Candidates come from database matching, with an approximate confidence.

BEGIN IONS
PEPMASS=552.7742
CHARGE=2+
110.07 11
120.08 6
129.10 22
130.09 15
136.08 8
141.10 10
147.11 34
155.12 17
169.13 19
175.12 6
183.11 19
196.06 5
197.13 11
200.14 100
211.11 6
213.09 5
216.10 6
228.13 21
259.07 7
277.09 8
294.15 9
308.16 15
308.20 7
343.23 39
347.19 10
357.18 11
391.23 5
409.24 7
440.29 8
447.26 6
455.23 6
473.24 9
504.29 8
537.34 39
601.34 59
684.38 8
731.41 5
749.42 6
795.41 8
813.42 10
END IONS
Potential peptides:
#1 NIEM(+15.99)PPLM(+15.99)K | confident
Mass error: -1.5 ppm; Intensity explained: 68%; Bond coverage: 6 of 8; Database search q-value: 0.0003; Precursor neutral mass: 1103.534 Da; Order not shown by the fragments: N1-I2, P6-L7
What each peak is:
200.14	a2
601.34	y5
343.23	y3-CH4SO
537.34	y5-CH4SO
147.11	y1
129.10	y1-H2O
228.13	b2
130.09	y1-NH3
357.18	b3
813.42	y7-CH4SO
294.15	y2
504.29	y4
684.38	y6-CH4SO
277.09	internal-EM(+15.99)
440.29	y4-CH4SO
259.07	internal-EM(+15.99)-H2O
308.20	internal-PPL
455.23	internal-M(+15.99)PPL
211.11	b2-NH3

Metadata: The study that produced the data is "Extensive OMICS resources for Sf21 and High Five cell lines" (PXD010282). Organisms in this study: Spodoptera frugiperda and Trichoplusia ni. Sample details: strain: Sf21; material: cells; extract: tryptic peptides, high pH reversed-phase prefractionated; method: MaxQuant Andromeda peak list, HCD FTMS. The peptides come from proteins digested with trypsin. Fragments with a clear isotope pattern were recalculated as singly charged ions.